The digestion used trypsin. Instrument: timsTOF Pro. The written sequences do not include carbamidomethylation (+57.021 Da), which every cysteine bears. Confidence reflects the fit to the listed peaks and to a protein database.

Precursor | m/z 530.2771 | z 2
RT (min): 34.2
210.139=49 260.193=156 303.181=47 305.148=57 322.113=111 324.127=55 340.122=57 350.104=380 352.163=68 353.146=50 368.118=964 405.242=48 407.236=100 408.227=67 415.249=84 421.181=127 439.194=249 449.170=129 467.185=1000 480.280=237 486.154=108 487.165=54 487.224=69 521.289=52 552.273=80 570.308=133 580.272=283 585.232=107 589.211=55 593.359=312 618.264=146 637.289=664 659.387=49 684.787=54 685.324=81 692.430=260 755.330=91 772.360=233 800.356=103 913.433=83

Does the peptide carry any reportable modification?
No, none.

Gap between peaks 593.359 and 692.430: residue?
Observed difference: 99.071. Matching residue: valine (V). Residue mass: 99.068.

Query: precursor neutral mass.
Mass (neutral) 1058.540 Da, computed as (m/z − 1.00728) × 2.

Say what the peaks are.
260.193,y2 +LK
480.280,y4 +GY
593.359,y5 +I
692.430,y6 +V
415.249,y7++ +H
368.118,b3 +DDH
467.185,b4 +V
580.272,b5 +I
637.289,b6 +G
800.356,b7 +Y
913.433,b8 +L
350.104,b3-H2O
449.170,b4-H2O
340.122,a3
439.194,a4
552.273,a5
772.360,a7
407.236,int. HVIG

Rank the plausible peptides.
DDHVIGYLK, 99%